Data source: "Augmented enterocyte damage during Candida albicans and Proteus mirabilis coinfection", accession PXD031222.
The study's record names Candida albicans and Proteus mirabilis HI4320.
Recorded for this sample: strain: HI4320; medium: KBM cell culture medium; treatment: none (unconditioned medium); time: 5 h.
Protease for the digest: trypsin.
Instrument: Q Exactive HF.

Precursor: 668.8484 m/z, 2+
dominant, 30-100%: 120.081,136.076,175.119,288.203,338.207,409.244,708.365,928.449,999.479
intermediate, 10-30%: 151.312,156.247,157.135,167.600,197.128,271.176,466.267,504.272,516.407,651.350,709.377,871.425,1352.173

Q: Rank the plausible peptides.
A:
1. (-17.03)-QILAGYGFSEIR, 0.99

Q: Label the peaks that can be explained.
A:
  338.21 b3
  708.37 y6
  928.45 y8
  120.08 Imm-F
  288.20 y2
  136.08 Imm-Y
  175.12 y1
  409.24 b4
  999.48 y9
  504.27 y4
  466.27 b5
  871.43 y7
  651.35 y5
  271.18 y2-NH3
  197.13 a2

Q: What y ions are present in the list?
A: y1, y2, y4, y5, y6, y7, y8 and y9.